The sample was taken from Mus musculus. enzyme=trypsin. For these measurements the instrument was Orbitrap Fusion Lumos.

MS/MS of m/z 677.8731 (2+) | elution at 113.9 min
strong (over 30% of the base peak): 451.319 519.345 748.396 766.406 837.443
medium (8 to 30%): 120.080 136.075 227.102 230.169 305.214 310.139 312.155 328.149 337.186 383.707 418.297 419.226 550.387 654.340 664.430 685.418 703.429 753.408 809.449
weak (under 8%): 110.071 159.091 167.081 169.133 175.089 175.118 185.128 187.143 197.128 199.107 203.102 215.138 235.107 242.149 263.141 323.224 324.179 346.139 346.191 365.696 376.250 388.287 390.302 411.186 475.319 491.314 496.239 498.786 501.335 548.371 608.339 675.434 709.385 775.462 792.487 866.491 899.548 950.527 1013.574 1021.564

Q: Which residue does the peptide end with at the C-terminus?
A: Leucine or isoleucine (L/I)

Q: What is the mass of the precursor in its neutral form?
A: Evaluating 2 × (m/z − 1.00728) gives 1353.732 Da.

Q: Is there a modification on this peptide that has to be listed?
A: Yes, the following: a TMTpro tag on the N-terminus.

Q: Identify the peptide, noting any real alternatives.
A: (tmtpro)-AMTTGAIAAML [almost certain, 99%]

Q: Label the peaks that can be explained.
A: 242.149 [int. GAI]; 263.141 [y2]; 305.214 [tag ion]; 376.250 [b1]; 608.339 [b3]; 709.385 [b4]; 748.396 [b5-18]; 766.406 [b5]; 809.449 [a6]; 837.443 [b6]; 950.527 [b7]; 1021.564 [b8]

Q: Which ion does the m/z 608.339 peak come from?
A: The identity of the m/z 608.339 peak is b3: the first 3 residues (AMT), charge 1+.

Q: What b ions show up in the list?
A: b1, b3, b4, b5, b6, b7 and b8.